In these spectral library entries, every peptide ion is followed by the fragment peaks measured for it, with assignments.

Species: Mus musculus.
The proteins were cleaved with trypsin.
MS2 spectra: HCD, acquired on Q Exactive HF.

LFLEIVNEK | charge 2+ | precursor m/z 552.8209
#1 (991.548 m/z, 0.15) (y8)
#2 (946.465 m/z, 0.09)
#3 (929.527 m/z, 0.40)
#4 (844.477 m/z, 0.74) (y7)
#5 (843.465 m/z, 0.11)
#6 (814.503 m/z, 0.13)
#7 (764.930 m/z, 0.06)
#8 (731.395 m/z, 0.41) (y6)
#9 (728.438 m/z, 0.12)
#10 (713.387 m/z, 0.08) (y6-H2O)
#11 (711.490 m/z, 0.13)
#12 (707.909 m/z, 0.06)
#13 (700.439 m/z, 0.08)
#14 (650.858 m/z, 0.23)
#15 (615.351 m/z, 0.56)
#16 (612.421 m/z, 0.16)
#17 (602.352 m/z, 0.33) (y5)
#18 (587.357 m/z, 0.18)
#19 (513.351 m/z, 0.06)
#20 (503.285 m/z, 0.06) (b4)
#21 (502.267 m/z, 0.14)
#22 (489.268 m/z, 0.24) (y4)
#23 (465.266 m/z, 0.08)
#24 (390.200 m/z, 0.29) (y3)
#25 (373.172 m/z, 0.08) (y3-NH3)
#26 (356.220 m/z, 0.06) (int. LEI)
#27 (294.181 m/z, 0.37)
#28 (261.160 m/z, 0.54) (b2)
#29 (244.165 m/z, 0.11)
#30 (243.134 m/z, 0.16) (int. LE)
#31 (233.165 m/z, 1.00) (a2)
#32 (215.139 m/z, 0.09) (int. LE-CO)
#33 (187.108 m/z, 0.06)
#34 (147.113 m/z, 0.20) (y1)
#35 (136.076 m/z, 0.09)
#36 (130.086 m/z, 0.09) (y1-NH3)
#37 (129.102 m/z, 0.20) (y1-H2O)
#38 (120.081 m/z, 0.80) (F immonium)
#39 (110.072 m/z, 0.09)
#40 (104.053 m/z, 0.06)
Confidence: secure, 99%

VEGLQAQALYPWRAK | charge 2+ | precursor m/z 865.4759
#1 (1501.810 m/z, 0.11)
#2 (1441.753 m/z, 0.05)
#3 (1331.717 m/z, 0.34) (y11)
#4 (1203.664 m/z, 0.53) (y10)
#5 (1132.629 m/z, 0.44) (y9)
#6 (1004.570 m/z, 0.47) (y8)
#7 (1002.493 m/z, 0.06)
#8 (960.489 m/z, 0.06)
#9 (933.533 m/z, 0.27) (y7)
#10 (859.099 m/z, 0.05)
#11 (856.454 m/z, 0.18)
#12 (855.935 m/z, 0.05)
#13 (851.436 m/z, 0.07)
#14 (847.448 m/z, 0.16)
#15 (820.446 m/z, 0.52) (y6)
#16 (815.943 m/z, 0.07) (y14^2)
#17 (751.424 m/z, 0.22) (y13^2)
#18 (737.387 m/z, 0.07)
#19 (727.391 m/z, 0.06)
#20 (657.384 m/z, 1.00) (y5)
#21 (622.325 m/z, 0.18)
#22 (598.326 m/z, 0.06) (b6)
#23 (527.286 m/z, 0.05) (b5)
#24 (483.295 m/z, 0.07)
#25 (399.224 m/z, 0.05) (b4)
#26 (371.231 m/z, 0.17) (a4)
#27 (301.937 m/z, 0.06)
#28 (299.173 m/z, 0.07) (int. GLQ)
#29 (286.141 m/z, 0.33) (b3)
#30 (244.167 m/z, 0.13)
#31 (229.119 m/z, 0.17) (b2)
#32 (201.124 m/z, 0.21) (a2)
#33 (200.104 m/z, 0.05) (int. QA)
#34 (147.113 m/z, 0.23) (y1)
#35 (136.076 m/z, 0.20) (Y immonium)
#36 (130.087 m/z, 0.11) (y1-NH3)
#37 (129.103 m/z, 0.17) (y1-H2O)
#38 (120.082 m/z, 0.13)
#39 (110.072 m/z, 0.18)
#40 (101.072 m/z, 0.16) (Q immonium)
Confidence: secure, 99%

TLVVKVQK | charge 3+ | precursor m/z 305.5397
#1 (700.471 m/z, 0.05) (y6)
#2 (687.415 m/z, 0.11)
#3 (616.380 m/z, 0.09)
#4 (601.404 m/z, 0.33) (y5)
#5 (545.340 m/z, 0.05)
#6 (502.334 m/z, 0.42) (y4)
#7 (374.239 m/z, 0.25) (y3)
#8 (350.741 m/z, 0.12) (y6^2)
#9 (344.210 m/z, 0.05)
#10 (301.925 m/z, 0.04)
#11 (301.207 m/z, 0.10) (y5^2)
#12 (287.905 m/z, 0.03)
#13 (275.172 m/z, 0.11) (y2)
#14 (272.171 m/z, 0.04)
#15 (258.145 m/z, 0.09) (y2-NH3)
#16 (257.162 m/z, 0.04) (y2-H2O)
#17 (241.130 m/z, 0.09)
#18 (240.137 m/z, 0.03)
#19 (228.134 m/z, 0.04) (int. VQ)
#20 (215.139 m/z, 0.13) (b2)
#21 (214.100 m/z, 0.05)
#22 (213.160 m/z, 0.03) (int. LV)
#23 (199.181 m/z, 0.03)
#24 (199.144 m/z, 0.05) (int. VV)
#25 (187.144 m/z, 1.00) (a2)
#26 (187.125 m/z, 0.03)
#27 (185.165 m/z, 0.22) (int. LV-CO)
#28 (175.120 m/z, 0.04)
#29 (171.149 m/z, 0.36) (int. VV-CO)
#30 (169.134 m/z, 0.05)
#31 (157.134 m/z, 0.03)
#32 (147.113 m/z, 0.25) (y1)
#33 (143.118 m/z, 0.12)
#34 (136.076 m/z, 0.10)
#35 (130.087 m/z, 0.15) (y1-NH3)
#36 (129.102 m/z, 0.49) (y1-H2O)
#37 (120.081 m/z, 0.19)
#38 (115.087 m/z, 0.08)
#39 (110.072 m/z, 0.15)
#40 (101.071 m/z, 0.15) (Q immonium)
Confidence: secure, 99%

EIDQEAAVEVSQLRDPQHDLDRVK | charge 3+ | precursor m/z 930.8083
#1 (1276.127 m/z, 0.18)
#2 (1274.648 m/z, 0.64) (y22^2)
#3 (1217.630 m/z, 0.27) (y21^2+i)
#4 (1217.132 m/z, 0.16) (y21^2)
#5 (1208.607 m/z, 0.16) (y21-NH3^2)
#6 (1153.109 m/z, 0.48) (y20^2)
#7 (1107.596 m/z, 0.35) (y9)
#8 (1101.914 m/z, 0.12)
#9 (1088.579 m/z, 1.00) (y19^2)
#10 (1053.058 m/z, 0.73) (y18^2)
#11 (1017.541 m/z, 0.60) (y17^2)
#12 (968.008 m/z, 0.63) (y16^2)
#13 (959.498 m/z, 0.11) (y16-NH3^2)
#14 (925.136 m/z, 0.61) (parent-NH3^3)
#15 (924.811 m/z, 0.32) (parent-H2O^3)
#16 (903.981 m/z, 0.28)
#17 (903.496 m/z, 0.26) (y15^2)
#18 (899.408 m/z, 0.16)
#19 (854.456 m/z, 0.25) (y14^2+i)
#20 (853.951 m/z, 0.19) (y14^2)
#21 (850.770 m/z, 0.16)
#22 (850.100 m/z, 0.12) (y22^3)
#23 (806.082 m/z, 0.21)
#24 (739.328 m/z, 0.10) (b7-H2O)
#25 (668.295 m/z, 0.12) (b6-H2O)
#26 (630.396 m/z, 0.14) (y5)
#27 (615.267 m/z, 0.13) (b5)
#28 (597.254 m/z, 0.18) (b5-H2O)
#29 (554.300 m/z, 0.39) (y9^2)
#30 (468.212 m/z, 0.12) (b4-H2O)
#31 (402.282 m/z, 0.18) (y3)
#32 (373.135 m/z, 0.14) (int. DQE)
#33 (357.178 m/z, 0.14) (int. IDQ)
#34 (340.150 m/z, 0.24) (b3-H2O)
#35 (244.093 m/z, 0.28) (int. DQ)
#36 (243.134 m/z, 0.16) (b2)
#37 (225.123 m/z, 0.13) (b2-H2O)
#38 (215.139 m/z, 0.79) (a2)
#39 (197.128 m/z, 0.15)
#40 (147.113 m/z, 0.11) (y1)
Confidence: secure, 99%